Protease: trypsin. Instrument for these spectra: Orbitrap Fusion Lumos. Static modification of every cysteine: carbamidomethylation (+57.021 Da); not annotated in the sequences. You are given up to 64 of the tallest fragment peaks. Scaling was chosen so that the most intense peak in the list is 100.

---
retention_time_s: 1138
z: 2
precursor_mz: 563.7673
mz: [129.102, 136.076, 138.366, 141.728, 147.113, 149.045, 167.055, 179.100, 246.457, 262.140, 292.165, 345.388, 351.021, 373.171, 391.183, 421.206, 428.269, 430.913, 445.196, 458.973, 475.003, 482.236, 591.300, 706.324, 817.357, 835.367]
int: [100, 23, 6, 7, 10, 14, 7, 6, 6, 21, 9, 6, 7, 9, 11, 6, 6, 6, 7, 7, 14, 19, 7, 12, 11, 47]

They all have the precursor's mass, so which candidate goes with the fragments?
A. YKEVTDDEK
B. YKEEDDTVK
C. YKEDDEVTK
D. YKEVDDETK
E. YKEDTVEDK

E, namely YKEDTVEDK.

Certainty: confident, 99%
Identified fragments: 147.113 y1, 262.140 y2, 391.183 y3, 591.300 y5, 706.324 y6, 835.367 y7, 482.236 y8++, 292.165 b2, 421.206 b3, 129.102 y1-H2O, 373.171 y3-H2O, 817.357 y7-H2O, 445.196 int(EDTV), 136.076 immonium Y